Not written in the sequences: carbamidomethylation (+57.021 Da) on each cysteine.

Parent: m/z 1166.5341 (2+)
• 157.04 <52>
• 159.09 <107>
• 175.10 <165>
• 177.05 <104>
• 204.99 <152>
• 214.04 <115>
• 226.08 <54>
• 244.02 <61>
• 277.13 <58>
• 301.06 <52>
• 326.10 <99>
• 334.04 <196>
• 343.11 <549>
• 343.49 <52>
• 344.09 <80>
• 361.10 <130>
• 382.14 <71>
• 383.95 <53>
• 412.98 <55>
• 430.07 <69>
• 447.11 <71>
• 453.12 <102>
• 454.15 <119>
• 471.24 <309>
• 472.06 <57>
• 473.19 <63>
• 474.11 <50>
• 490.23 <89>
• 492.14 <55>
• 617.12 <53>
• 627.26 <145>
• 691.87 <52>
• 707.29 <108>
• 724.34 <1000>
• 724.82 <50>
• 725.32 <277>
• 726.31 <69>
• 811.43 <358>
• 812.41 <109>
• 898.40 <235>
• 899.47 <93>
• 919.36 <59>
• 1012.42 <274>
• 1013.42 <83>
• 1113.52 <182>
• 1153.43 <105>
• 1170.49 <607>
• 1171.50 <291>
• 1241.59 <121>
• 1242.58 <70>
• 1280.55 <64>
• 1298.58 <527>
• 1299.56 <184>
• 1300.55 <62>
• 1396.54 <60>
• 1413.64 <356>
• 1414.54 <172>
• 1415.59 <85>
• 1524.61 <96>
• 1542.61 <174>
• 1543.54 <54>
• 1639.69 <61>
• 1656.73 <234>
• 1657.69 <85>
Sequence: [Carbamyl]-IGFEWNEDGAGTNSSPGVQPAR
How sure: moderate, 65%
Measured neutral mass: 2331.054 Da
Fragment ions: 724.34 is y7 | 1170.49 is y12 | 343.11 is y3 | 1298.58 is y14 | 811.43 is y8 | 1413.64 is y15 | 471.24 is y4 | 1171.50 is y12 isotope | 1012.42 is y10 | 898.40 is y9 | 1656.73 is y17 | 1299.56 is y14 isotope | 1113.52 is y11 | 1542.61 is y16 | 1414.54 is y15 isotope | 175.10 is y1 | 627.26 is y6 | 361.10 is b3 | 1241.59 is y13 | 454.15 is y4-NH3 | 214.04 is b2 | 812.41 is y8 isotope | 707.29 is y7-NH3 or y15²⁺ | 159.09 is imm. W | 1153.43 is y12-NH3 | 453.12 is y4-H2O | 326.10 is y3-NH3 | 1524.61 is y16-H2O | 899.47 is y9 isotope | 490.23 is b4 | 1657.69 is y17 isotope | 1013.42 is y10 isotope | 1242.58 is y13 isotope | 1280.55 is y14-H2O | 473.19 is b4-NH3 | 1639.69 is y17-NH3 | 1396.54 is y15-NH3 | 919.36 is b7 | 1543.54 is y16 isotope

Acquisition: Digest: trypsin. The fragmentation method was HCD. Fragment masses are of low resolution, good to about 0.5 m/z.